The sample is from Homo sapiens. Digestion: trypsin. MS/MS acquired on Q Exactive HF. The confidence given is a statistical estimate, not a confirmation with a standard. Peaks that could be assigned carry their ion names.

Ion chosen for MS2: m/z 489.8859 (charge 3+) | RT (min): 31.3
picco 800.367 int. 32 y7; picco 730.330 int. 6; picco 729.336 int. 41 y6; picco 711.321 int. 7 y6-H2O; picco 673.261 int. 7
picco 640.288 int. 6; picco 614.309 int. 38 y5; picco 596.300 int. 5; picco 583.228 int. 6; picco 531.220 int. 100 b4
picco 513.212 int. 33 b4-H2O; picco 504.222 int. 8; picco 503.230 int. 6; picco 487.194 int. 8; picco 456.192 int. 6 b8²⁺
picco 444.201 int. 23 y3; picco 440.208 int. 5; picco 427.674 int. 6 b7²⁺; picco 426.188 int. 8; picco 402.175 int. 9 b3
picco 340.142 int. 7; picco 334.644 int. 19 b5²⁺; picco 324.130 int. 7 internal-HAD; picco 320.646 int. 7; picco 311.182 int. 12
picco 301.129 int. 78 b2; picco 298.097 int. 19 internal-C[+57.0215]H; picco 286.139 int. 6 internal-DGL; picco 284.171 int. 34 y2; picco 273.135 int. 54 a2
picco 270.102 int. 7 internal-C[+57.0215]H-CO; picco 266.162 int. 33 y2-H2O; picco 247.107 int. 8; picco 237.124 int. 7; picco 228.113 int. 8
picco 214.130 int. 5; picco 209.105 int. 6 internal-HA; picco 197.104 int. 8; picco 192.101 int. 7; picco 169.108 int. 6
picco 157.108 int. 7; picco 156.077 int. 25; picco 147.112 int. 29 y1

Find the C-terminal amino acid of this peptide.
Lysine [K].

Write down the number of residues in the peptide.
Its length is 12 residues.

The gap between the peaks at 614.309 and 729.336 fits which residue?
The residue matching the gap of 115.027 is aspartate (D), residue mass 115.027.

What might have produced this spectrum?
{"HYTEHADGLC[+57.0215]HK": "very strong, 99%"}